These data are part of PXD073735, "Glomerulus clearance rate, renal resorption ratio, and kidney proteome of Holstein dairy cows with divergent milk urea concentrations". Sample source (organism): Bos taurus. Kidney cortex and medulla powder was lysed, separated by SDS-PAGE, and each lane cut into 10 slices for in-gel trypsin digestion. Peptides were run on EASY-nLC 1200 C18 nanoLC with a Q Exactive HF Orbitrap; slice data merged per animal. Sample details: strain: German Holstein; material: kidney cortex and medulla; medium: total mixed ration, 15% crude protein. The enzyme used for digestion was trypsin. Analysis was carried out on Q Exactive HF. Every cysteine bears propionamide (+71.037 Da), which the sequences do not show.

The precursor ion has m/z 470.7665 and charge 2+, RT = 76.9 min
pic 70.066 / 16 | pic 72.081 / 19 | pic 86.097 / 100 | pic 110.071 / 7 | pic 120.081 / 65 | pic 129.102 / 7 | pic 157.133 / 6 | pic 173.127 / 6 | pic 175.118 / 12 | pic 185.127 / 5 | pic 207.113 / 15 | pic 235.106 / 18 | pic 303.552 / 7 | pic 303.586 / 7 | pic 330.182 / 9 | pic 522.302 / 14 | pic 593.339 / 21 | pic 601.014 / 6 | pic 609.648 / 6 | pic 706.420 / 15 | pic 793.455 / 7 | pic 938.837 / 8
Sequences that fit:
  FSLASFLR: 99%
PTMs: none | Theoretical neutral mass: 939.5178 Da | Precursor error: +0.7 ppm | Intensity explained: 76% | Backbone bonds with an ion: 5 of 7 | Protein: Cytoplasmic dynein 2 heavy chain 1 (DYNC2H1, A0AAA9TWT4) | Residues: 3525-3532 | Taxon: Bos taurus | Precursor neutral mass: 939.518 Da | Residues whose order the peaks leave open: S5-L7
Peaks accounted for: 86.097 = imm. L/I | 120.081 = imm. F | 157.133 = internal LA-CO | 175.118 = y_1 | 185.127 = internal LA | 207.113 = a_2 | 235.106 = b_2 | 330.182 = b_3-H2O | 522.302 = y_4 | 593.339 = y_5 | 706.420 = y_6 | 793.455 = y_7